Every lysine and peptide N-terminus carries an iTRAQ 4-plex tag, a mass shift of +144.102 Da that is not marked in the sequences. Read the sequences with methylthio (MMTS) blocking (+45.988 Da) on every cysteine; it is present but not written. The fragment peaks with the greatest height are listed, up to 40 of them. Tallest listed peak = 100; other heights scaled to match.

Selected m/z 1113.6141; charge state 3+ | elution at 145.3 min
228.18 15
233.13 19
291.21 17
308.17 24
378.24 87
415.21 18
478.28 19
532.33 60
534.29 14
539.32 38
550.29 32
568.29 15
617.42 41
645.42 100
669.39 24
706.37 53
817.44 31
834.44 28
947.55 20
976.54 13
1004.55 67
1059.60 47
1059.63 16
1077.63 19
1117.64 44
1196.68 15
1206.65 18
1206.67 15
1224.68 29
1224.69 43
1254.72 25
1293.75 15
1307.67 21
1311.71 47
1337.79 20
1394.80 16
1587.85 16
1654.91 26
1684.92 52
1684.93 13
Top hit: DKIPSFTFITSEPYIGHLGIQGVGDSK
Match probability: 50%
Not ruled out: DKIPSFTFITSEPYLGHLGIQGVGDSK [50%]
Leucine and isoleucine cannot be told apart here.
Observed mass: 3337.820 Da
Annotation (top candidate):
b(3)	645.42
y(2)	378.24
y(9)	1004.55
b(2)	532.33
y(6)	706.37
y(15)	1684.92
y(12)	1311.71
b(7)-18	1059.60
y(10)	1117.64
b(8)	1224.69
a(3)	617.42
b(7)^2+	539.32
y(4)	550.29
y(7)	834.44
b(12)	1654.91
b(9)^2+	669.39
b(9)	1337.79
y(8)	947.55
b(7)	1077.63
y(1)	291.21
y(14)	1587.85
a(8)	1196.68
b(8)-18	1206.67

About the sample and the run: The biological material was derived from Acidithiobacillus ferrooxidans ATCC 53993. Conditions of this sample: strain: ATCC 53993; material: cells; itraq mix: control (114), adapted to 100 mM CdSO4 (115), 60 min shock in 75 mM CdSO4 (116). The protease here was trypsin. Analysis was carried out on TripleTOF 5600.